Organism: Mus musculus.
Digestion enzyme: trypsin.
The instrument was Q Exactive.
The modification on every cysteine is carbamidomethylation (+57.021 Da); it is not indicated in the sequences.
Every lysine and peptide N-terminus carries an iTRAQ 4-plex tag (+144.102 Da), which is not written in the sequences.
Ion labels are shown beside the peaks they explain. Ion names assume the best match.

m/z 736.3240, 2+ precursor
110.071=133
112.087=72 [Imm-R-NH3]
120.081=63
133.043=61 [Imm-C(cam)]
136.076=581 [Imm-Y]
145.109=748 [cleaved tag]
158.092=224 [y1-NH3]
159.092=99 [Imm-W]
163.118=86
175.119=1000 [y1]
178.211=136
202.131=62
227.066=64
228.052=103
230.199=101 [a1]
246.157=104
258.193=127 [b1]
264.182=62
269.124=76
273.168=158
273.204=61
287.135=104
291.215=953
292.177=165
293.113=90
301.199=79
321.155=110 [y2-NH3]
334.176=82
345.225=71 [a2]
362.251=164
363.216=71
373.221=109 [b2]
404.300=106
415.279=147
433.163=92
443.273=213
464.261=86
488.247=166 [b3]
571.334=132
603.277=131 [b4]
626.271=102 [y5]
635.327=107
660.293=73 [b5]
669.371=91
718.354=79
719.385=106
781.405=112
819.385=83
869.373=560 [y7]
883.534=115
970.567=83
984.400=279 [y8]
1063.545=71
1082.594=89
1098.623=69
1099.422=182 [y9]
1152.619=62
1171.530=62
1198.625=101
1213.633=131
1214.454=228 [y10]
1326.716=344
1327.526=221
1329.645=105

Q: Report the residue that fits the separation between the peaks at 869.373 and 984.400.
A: It works out to 115.027, which fits asparagine (N) with deamidation (residue mass 115.027).

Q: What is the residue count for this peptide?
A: 11 residues in total.

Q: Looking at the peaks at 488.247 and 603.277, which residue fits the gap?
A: The residue matching the gap of 115.030 is asparagine (N) with deamidation, residue mass 115.027.

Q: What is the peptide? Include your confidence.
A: IDDN[+0.9840]GWGCAYR (confidence 0.99)

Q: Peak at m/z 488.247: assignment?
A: m/z 488.247 is assigned as b3, that is, the first 3 residues (IDD), charge 1+.

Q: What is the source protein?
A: Ufm1-specific protease 2 (Ufsp2, Q99K23), residues 287 to 297.